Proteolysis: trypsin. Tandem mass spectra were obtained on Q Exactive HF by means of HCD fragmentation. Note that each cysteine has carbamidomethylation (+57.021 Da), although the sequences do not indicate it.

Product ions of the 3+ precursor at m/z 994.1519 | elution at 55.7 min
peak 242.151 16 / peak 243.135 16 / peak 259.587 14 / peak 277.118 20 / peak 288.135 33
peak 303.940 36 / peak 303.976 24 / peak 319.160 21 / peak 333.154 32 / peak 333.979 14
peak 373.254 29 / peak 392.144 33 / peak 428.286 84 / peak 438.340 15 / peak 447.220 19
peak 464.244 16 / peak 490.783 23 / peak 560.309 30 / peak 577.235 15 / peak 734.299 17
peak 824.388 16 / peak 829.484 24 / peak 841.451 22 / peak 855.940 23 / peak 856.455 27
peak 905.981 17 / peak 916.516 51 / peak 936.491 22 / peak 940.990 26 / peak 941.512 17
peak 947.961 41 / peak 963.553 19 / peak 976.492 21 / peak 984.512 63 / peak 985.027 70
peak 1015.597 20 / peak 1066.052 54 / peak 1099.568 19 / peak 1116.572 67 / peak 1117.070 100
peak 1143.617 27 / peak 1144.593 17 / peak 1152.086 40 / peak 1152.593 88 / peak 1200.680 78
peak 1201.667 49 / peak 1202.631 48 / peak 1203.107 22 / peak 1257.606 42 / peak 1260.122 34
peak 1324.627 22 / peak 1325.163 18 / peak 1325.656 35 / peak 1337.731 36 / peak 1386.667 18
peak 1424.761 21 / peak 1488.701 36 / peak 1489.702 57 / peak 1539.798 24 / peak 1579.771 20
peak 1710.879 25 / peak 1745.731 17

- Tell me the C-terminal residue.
  Residue: arginine (R).

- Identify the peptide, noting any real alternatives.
  * ANFEDTATYSAVATNSHGQVSTNAAVVVR	99%

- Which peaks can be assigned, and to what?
  242.151 is int. AVA | 333.154 is b3 | 373.254 is y3 | 392.144 is int. FED | 577.235 is b5 | 829.484 is y8 | 855.940 is y17²⁺ | 916.516 is y9 | 940.990 is y19²⁺ | 984.512 is y20²⁺ | 1015.597 is y10 | 1066.052 is y21²⁺ | 1116.572 is y22²⁺ | 1117.070 is y22²⁺ M+1 | 1152.086 is y23²⁺ | 1152.593 is y23²⁺ M+1 | 1200.680 is y12 | 1202.631 is y24²⁺ | 1260.122 is y25²⁺ | 1324.627 is y26²⁺ | 1337.731 is y13 | 1424.761 is y14 | 1710.879 is y17

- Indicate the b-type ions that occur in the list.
  b3 and b5.

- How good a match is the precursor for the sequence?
  With a calculated m/z of 994.1514, the error comes to +0.5 ppm.

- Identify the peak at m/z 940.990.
  m/z 940.990 = y19²⁺; the last 19 residues (AVATNSHGQVSTNAAVVVR), charge 2+.